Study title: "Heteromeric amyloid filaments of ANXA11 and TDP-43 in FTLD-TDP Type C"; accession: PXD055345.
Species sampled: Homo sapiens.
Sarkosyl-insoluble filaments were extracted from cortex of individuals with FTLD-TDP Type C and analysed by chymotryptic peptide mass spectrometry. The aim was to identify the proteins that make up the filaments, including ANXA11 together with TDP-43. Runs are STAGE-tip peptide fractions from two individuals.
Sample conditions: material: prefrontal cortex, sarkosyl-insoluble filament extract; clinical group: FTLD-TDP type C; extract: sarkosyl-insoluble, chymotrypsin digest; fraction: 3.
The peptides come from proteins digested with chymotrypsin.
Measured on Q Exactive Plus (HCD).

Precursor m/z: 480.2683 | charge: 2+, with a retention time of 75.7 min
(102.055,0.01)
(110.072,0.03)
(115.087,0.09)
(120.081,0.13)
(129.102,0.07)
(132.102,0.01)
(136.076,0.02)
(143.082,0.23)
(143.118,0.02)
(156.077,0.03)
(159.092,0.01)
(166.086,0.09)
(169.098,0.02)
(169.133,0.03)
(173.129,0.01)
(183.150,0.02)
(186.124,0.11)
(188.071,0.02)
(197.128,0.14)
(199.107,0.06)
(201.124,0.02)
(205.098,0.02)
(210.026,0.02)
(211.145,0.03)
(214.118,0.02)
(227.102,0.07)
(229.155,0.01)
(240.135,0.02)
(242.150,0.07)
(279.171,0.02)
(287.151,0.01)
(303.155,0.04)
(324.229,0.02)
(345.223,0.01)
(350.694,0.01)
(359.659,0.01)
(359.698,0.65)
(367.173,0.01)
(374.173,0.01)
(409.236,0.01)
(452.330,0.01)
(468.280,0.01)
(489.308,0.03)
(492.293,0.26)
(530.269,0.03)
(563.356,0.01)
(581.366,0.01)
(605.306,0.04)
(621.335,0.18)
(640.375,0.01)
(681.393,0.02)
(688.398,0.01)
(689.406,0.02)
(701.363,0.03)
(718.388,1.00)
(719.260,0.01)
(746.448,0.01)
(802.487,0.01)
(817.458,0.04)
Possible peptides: {"AAVPEFRGL": "99%"}
Modifications: none; Calculated mass: 958.5236 Da; Explained intensity: 77%; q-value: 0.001; Order taken from the database: R7-G8
Fragment annotation:
102.055,imm(E)
115.087,a2
120.081,imm(F)
132.102,y1
143.082,b2
169.133,int(VP-CO)
197.128,int(VP)
199.107,int(PE-CO)
227.102,int(PE)
242.150,b3
345.223,y3
350.694,y6-H2O++
359.698,y6++
374.173,int(PEF)
409.236,y7++
492.293,y4
530.269,int(PEFR)
621.335,y5
701.363,y6-NH3
718.388,y6
817.458,y7